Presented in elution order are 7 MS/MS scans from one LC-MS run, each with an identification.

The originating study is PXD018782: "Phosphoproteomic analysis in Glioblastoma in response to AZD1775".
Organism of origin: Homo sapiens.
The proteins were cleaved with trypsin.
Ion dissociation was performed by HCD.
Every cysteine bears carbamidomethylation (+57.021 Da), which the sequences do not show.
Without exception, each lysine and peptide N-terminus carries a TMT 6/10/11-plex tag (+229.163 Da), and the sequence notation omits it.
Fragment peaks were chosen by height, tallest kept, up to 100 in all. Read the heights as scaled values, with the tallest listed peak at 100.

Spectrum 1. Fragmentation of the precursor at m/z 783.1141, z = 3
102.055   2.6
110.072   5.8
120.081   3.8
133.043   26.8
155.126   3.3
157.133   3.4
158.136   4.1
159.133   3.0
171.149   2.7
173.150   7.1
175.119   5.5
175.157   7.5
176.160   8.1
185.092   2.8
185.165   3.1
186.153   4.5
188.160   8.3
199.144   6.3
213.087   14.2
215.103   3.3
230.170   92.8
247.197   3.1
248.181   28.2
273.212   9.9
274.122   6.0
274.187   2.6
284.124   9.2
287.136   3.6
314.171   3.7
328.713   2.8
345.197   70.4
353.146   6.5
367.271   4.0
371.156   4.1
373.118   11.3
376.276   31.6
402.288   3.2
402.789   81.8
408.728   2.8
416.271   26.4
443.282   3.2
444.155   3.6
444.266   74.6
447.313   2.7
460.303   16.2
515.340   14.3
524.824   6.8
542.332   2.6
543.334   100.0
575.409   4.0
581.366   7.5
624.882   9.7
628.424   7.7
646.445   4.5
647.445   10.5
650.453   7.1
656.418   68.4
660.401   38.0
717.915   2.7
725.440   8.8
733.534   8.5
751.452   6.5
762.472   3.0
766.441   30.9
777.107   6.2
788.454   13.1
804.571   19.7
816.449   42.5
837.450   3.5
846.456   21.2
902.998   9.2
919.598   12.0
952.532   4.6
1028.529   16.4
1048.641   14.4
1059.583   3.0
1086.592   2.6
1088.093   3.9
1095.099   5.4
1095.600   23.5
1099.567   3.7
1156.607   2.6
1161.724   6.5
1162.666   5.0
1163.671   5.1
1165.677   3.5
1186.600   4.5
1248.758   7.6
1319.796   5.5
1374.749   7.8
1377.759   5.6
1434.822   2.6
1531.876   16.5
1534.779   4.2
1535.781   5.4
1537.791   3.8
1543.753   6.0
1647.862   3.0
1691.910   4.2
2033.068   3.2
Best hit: DVVICPDASLEDAKK
ID confidence: confident
Also possible: none found
PTMs: only the fixed ones; Share of listed intensity explained: 78%; Cleavages seen: 14 of 14; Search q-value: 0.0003; Order not fixed by the main ion series: none
Peak assignments:
mz,ion
376.276,y1
733.534,y2
367.271,y2++
804.571,y3
402.789,y3++
919.598,y4
460.303,y4++
1048.641,y5
524.824,y5++
1161.724,y6
581.366,y6++
1248.758,y7
624.882,y7++
1319.796,y8
660.401,y8++
1434.822,y9
717.915,y9++
1531.876,y10
766.441,y10++
1691.910,y11
846.456,y11++
902.998,y12++
952.532,y13++
345.197,b1
444.266,b2
543.334,b3
656.418,b4
816.449,b5
1028.529,b7
1099.567,b8
1186.600,b9
1543.753,b12
837.450,y11-H2O++
416.271,a2
515.340,a3
628.424,a4
788.454,a5
777.107,p-H2O+++
171.149,internal-VV-CO
185.092,internal-PD-CO
199.144,internal-VV
213.087,internal-PD
274.122,internal-IC
284.124,internal-PDA
371.156,internal-PDAS
373.118,internal-CPD
444.155,internal-CPDA
102.055,imm E
133.043,imm C(cam)
230.170,tag ion

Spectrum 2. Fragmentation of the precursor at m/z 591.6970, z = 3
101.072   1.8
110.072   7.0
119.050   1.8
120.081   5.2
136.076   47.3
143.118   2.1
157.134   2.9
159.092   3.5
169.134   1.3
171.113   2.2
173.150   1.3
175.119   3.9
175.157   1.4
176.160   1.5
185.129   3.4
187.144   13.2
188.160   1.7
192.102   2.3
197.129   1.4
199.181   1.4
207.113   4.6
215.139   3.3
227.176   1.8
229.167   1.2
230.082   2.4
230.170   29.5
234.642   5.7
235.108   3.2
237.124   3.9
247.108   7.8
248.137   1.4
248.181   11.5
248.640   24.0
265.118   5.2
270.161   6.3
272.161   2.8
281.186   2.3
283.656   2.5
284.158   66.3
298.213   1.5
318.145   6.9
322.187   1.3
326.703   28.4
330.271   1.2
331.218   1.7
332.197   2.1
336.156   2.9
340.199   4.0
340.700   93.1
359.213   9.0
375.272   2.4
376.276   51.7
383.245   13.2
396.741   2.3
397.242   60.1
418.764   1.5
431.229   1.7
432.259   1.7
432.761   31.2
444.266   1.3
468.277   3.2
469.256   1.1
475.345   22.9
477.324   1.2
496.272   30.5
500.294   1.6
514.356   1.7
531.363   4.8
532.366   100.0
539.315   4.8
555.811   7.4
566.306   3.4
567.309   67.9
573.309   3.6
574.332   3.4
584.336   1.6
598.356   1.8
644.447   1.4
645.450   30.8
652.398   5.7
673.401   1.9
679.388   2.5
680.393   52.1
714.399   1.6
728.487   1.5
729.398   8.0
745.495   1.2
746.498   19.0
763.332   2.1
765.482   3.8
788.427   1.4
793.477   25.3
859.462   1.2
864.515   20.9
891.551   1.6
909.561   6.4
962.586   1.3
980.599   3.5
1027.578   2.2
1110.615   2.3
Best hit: EHALLAYTLGVK
ID confidence: confident
Also possible: none found
PTMs: only the fixed ones; Share of listed intensity explained: 85%; Cleavages seen: 11 of 11; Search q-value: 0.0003; Order not fixed by the main ion series: none
Peak assignments:
mz,ion
376.276,y1
475.345,y2
532.366,y3
645.450,y4
746.498,y5
909.561,y6
980.599,y7
359.213,b1
496.272,b2
248.640,b2++
567.309,b3
284.158,b3++
680.393,b4
340.700,b4++
793.477,b5
397.242,b5++
864.515,b6
432.761,b6++
1027.578,b7
514.356,y3-H2O
728.487,y5-H2O
891.551,y6-H2O
962.586,y7-H2O
1110.615,b8-H2O
555.811,b8-H2O++
331.218,a1
468.277,a2
539.315,a3
652.398,a4
765.482,a5
143.118,internal-LG-CO
157.134,internal-AL-CO
171.113,internal-LG
185.129,internal-AL
187.144,internal-TL-CO
197.129,internal-TL-H2O
199.181,internal-LL-CO
207.113,internal-AY-CO
215.139,internal-TL
227.176,internal-LL
235.108,internal-AY
237.124,internal-YT-CO
247.108,internal-YT-H2O
265.118,internal-YT
272.161,internal-TLG
298.213,internal-ALL
318.145,internal-AYT-H2O
322.187,internal-HAL
336.156,internal-AYT
110.072,imm H
136.076,imm Y
230.170,tag ion

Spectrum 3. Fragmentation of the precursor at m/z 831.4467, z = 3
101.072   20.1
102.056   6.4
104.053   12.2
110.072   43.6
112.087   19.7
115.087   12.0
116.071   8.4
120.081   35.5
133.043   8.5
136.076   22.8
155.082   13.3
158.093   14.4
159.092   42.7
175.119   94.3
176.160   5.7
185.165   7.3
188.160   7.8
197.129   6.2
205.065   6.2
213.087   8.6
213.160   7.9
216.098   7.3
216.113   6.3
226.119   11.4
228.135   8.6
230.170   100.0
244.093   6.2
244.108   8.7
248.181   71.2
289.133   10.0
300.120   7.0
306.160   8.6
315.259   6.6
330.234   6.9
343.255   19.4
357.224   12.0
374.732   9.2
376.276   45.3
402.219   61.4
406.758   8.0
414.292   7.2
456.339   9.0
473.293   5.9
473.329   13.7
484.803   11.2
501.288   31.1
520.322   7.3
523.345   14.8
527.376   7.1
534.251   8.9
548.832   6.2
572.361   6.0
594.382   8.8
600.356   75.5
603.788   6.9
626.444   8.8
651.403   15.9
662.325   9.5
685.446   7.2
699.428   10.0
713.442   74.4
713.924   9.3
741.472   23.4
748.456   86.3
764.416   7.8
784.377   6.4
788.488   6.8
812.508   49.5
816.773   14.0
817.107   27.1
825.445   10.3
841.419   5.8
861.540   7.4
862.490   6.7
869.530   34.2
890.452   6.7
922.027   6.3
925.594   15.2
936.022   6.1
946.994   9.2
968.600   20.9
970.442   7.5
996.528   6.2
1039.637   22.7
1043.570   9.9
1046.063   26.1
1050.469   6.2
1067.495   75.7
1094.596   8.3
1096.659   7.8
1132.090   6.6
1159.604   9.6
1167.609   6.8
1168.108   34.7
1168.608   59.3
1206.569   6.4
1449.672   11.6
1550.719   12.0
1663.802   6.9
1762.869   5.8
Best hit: GDVVIVLTGWRPGSGFTNTMR
ID confidence: confident
Also possible: none found
PTMs: only the fixed ones; Share of listed intensity explained: 52%; Cleavages seen: 13 of 20; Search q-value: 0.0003; Order not fixed by the main ion series: G1-D2, T8-R11, G13-G15, T17-N18
Peak assignments:
mz,ion
175.119,y1
306.160,y2
970.442,y9
1067.495,y10
534.251,y10++
784.377,y14++
890.452,y16++
946.994,y17++
996.528,y18++
1046.063,y19++
402.219,b2
501.288,b3
600.356,b4
713.442,b5
812.508,b6
925.594,b7
862.490,b15++
936.022,b16++
1043.570,b18++
1159.604,b20++
158.093,y1-NH3
289.133,y2-NH3
1050.469,y10-NH3
1206.569,y11-NH3
603.788,y11-NH3++
1449.672,y13-NH3
1550.719,y14-NH3
1663.802,y15-NH3
1762.869,y16-NH3
473.293,a3
572.361,a4
685.446,a5
825.445,p-H2O+++
155.082,internal-PG
185.165,internal-VI-CO
213.160,internal-VI
216.098,internal-TN
216.113,internal-GW-CO
244.108,internal-GW
104.053,imm M
112.087,imm R-NH3
120.081,imm F
159.092,imm W
230.170,tag ion
Probably mixed in: IIGLDQVAGM[Oxidation]SETALPGAFK (3+, m/z 831.47): y1 376.276, b2 456.339, y2 523.345, y3 594.382, b4 626.444, y4 651.403, b5 741.472, y5 748.456, y6 861.540, b6 869.530, b7 968.600, b8 1039.637, b9 1096.659

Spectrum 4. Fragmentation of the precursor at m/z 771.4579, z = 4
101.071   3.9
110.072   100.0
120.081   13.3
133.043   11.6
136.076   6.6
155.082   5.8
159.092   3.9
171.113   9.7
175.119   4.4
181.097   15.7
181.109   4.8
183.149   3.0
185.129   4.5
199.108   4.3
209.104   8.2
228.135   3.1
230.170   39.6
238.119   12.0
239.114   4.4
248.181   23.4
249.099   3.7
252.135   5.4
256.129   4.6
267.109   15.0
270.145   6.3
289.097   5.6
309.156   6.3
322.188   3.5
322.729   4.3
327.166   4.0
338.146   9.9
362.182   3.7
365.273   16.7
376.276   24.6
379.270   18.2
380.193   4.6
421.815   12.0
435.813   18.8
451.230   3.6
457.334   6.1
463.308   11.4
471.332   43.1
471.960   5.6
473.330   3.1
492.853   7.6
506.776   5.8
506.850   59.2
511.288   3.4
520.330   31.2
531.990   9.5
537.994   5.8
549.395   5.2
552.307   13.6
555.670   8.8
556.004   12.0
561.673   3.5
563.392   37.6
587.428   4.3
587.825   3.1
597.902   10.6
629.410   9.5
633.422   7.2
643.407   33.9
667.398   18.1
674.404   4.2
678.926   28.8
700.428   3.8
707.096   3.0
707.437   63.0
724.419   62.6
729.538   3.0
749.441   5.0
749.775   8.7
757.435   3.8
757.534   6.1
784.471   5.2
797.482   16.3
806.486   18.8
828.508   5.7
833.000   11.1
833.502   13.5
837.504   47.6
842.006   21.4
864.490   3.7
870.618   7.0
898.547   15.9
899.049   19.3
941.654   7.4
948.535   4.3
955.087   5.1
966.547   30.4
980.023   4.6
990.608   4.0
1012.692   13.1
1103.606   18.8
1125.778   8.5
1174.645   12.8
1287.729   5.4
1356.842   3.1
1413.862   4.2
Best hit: KGLIAAICAGPTALLAHEIGFGSK
ID confidence: confident
Also possible: none found
PTMs: only the fixed ones; Share of listed intensity explained: 83%; Cleavages seen: 22 of 23; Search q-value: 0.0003; Order not fixed by the main ion series: P11-T12
Peak assignments:
mz,ion
376.276,y1
463.308,y2
520.330,y3
667.398,y4
724.419,y5
837.504,y6
966.547,y7
1103.606,y8
552.307,y8++
1174.645,y9
587.825,y9++
1287.729,y10
587.428,b1
322.729,b2++
757.534,b3
379.270,b3++
870.618,b4
435.813,b4++
941.654,b5
471.332,b5++
1012.692,b6
506.850,b6++
1125.778,b7
563.392,b7++
643.407,b8++
1356.842,b9
678.926,b9++
1413.862,b10
707.437,b10++
806.486,b12++
842.006,b13++
898.547,b14++
955.087,b15++
990.608,b16++
749.441,b18+++
948.535,y7-H2O
797.482,b12-H2O++
833.000,b13-H2O++
729.538,a3
155.082,internal-GP
171.113,internal-GL
181.097,internal-PT-H2O
181.109,internal-AH-CO
185.129,internal-IA
199.108,internal-PT
209.104,internal-AH
238.119,internal-GPT-H2O
239.114,internal-HE-CO
249.099,internal-HE-H2O
252.135,internal-PTA-H2O
256.129,internal-GPT
267.109,internal-HE
270.145,internal-PTA
289.097,internal-CAG
322.188,internal-LAH
327.166,internal-AGPT
338.146,internal-AHE
362.182,internal-HEI-H2O
380.193,internal-HEI
451.230,internal-LAHE
110.072,imm H
120.081,imm F
133.043,imm C(cam)
230.170,tag ion
749.775,b18+++ 13C
833.502,b13-H2O++ 13C
899.049,b14++ 13C

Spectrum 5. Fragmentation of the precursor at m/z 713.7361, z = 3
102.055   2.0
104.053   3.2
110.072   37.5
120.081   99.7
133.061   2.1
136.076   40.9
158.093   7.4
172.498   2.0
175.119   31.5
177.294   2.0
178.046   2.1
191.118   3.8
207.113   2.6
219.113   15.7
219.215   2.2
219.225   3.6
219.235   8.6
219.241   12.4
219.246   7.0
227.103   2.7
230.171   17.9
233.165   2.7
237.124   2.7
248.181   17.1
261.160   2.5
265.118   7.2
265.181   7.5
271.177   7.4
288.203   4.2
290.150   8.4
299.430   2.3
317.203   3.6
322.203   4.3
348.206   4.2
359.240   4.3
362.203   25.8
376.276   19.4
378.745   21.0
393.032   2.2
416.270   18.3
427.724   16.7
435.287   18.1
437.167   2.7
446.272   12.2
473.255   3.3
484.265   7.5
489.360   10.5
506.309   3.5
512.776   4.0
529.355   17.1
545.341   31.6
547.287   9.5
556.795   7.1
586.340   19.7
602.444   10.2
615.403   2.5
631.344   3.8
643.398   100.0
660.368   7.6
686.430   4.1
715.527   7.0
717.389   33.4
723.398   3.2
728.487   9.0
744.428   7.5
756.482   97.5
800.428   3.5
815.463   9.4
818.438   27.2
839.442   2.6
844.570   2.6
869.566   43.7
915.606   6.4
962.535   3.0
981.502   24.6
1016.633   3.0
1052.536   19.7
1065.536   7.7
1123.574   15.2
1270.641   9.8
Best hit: SVINLLFAAYTGDVSALR
ID confidence: fairly confident
Also possible: none found
PTMs: only the fixed ones; Share of listed intensity explained: 67%; Cleavages seen: 17 of 17; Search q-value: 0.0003; Order not fixed by the main ion series: none
Peak assignments:
mz,ion
175.119,y1
288.203,y2
359.240,y3
446.272,y4
545.341,y5
660.368,y6
717.389,y7
818.438,y8
981.502,y9
1052.536,y10
1123.574,y11
1270.641,y12
317.203,b1
416.270,b2
529.355,b3
643.398,b4
756.482,b5
869.566,b6
1016.633,b7
158.093,y1-NH3
271.177,y2-NH3
800.428,y8-H2O
615.403,a4
728.487,a5
191.118,internal-FA-CO
219.113,internal-FA
233.165,internal-LF-CO
237.124,internal-YT-CO
261.160,internal-LF
265.118,internal-YT
290.150,internal-FAA
437.167,internal-YTGD
120.081,imm F
136.076,imm Y
230.171,tag ion
Probably mixed in: DGALHMIGSLAEILLK (3+, m/z 713.76): y1 376.276, b3 473.255, y2 489.360, b4 586.340, y3 602.444, y4 715.527, b5 723.398, y5 844.570, y6 915.606

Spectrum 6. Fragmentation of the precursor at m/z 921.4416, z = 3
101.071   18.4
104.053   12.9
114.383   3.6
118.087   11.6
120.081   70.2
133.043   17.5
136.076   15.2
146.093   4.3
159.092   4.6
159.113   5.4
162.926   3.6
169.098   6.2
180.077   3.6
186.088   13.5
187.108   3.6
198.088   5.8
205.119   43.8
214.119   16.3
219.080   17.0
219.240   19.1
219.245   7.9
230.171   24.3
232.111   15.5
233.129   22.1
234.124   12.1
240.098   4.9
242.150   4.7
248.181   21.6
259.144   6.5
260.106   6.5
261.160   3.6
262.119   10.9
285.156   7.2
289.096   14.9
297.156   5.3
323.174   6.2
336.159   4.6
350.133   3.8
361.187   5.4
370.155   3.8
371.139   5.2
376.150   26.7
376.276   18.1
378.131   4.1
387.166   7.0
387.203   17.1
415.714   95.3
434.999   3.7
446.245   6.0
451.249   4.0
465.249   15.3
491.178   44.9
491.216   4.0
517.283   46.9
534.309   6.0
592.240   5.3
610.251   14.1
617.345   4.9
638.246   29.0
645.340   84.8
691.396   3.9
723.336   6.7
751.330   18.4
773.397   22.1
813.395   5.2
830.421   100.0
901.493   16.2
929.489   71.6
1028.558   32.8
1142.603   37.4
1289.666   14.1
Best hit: DTAQQGVVNFPYDDFIQCVMSV
ID confidence: confident
Also possible: none found
PTMs: only the fixed ones; Share of listed intensity explained: 73%; Cleavages seen: 12 of 21; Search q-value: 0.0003; Order not fixed by the main ion series: D1-T2, P11-V19
Peak assignments:
mz,ion
118.087,y1
205.119,y2
336.159,y3
446.245,b2
517.283,b3
645.340,b4
773.397,b5
830.421,b6
929.489,b7
1028.558,b8
1142.603,b9
1289.666,b10
187.108,y2-H2O
813.395,b6-NH3
617.345,a4
901.493,a7
186.088,internal-QG
214.119,internal-VN
219.080,internal-MS
232.111,internal-CV-CO
234.124,internal-NF-CO
242.150,internal-IQ
260.106,internal-CV
261.160,internal-FI
262.119,internal-NF
285.156,internal-QGV
289.096,internal-QC
361.187,internal-VNF
376.150,internal-PYD
378.131,internal-DDF
491.178,internal-PYDD
491.216,internal-DDFI
638.246,internal-PYDDF
751.330,internal-PYDDFI
101.071,imm Q
104.053,imm M
120.081,imm F
133.043,imm C(cam)
136.076,imm Y
230.171,tag ion

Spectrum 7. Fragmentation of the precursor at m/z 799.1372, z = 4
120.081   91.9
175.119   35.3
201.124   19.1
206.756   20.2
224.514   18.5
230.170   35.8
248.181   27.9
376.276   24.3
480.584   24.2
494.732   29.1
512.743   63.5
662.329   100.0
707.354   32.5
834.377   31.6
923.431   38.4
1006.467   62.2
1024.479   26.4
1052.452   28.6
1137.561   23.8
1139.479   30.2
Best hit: YDQATDTILTVTENIFSSMGDAGEMVR
ID confidence: fairly confident
Also possible: none found
PTMs: only the fixed ones; Share of listed intensity explained: 73%; Cleavages seen: 9 of 26; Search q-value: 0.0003; Order not fixed by the main ion series: Y1-A4, T5-D6, L9-F16, S18-M19, G20-D21, A22-V26
Peak assignments:
mz,ion
175.119,y1
662.329,y6
834.377,y8
1052.452,y10
1139.479,y11
707.354,b4
923.431,b6
1024.479,b7
1137.561,b8
1006.467,b7-H2O
201.124,internal-TV
120.081,imm F
230.170,tag ion